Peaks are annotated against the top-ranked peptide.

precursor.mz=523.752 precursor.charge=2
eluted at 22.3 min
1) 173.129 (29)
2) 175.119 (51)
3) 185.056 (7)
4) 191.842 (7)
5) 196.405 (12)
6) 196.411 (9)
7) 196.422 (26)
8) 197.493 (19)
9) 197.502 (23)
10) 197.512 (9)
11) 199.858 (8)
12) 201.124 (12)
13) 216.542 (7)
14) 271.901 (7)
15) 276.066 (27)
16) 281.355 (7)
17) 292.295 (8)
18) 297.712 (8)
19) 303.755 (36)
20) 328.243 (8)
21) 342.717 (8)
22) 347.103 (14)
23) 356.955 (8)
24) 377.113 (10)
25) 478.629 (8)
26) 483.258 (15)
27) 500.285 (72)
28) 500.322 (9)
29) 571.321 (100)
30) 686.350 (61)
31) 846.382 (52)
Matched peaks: 173.129 a2, 175.119 y1, 201.124 b2, 276.066 internal C(cam)D, 347.103 internal C(cam)DA, 377.113 internal TC(cam)D, 483.258 y4-NH3, 500.285 y4, 571.321 y5, 686.350 y6, 846.382 y7
Leading candidate: VTC(cam)DAPVER
How sure: high
Could also be: none found
Modified residues: carbamidomethylation on C3
Calculated monoisotopic mass: 1045.4862 Da
Intensity explained: 65%
Organism: Equus caballus

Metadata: The sample was obtained from Equus caballus. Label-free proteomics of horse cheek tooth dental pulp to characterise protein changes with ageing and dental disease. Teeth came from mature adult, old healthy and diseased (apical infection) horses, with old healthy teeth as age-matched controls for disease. Sample conditions: material: dental pulp of cheek tooth; extract: guanidine hydrochloride extract. The sample was digested using trypsin. Spectrometer: Q Exactive HF.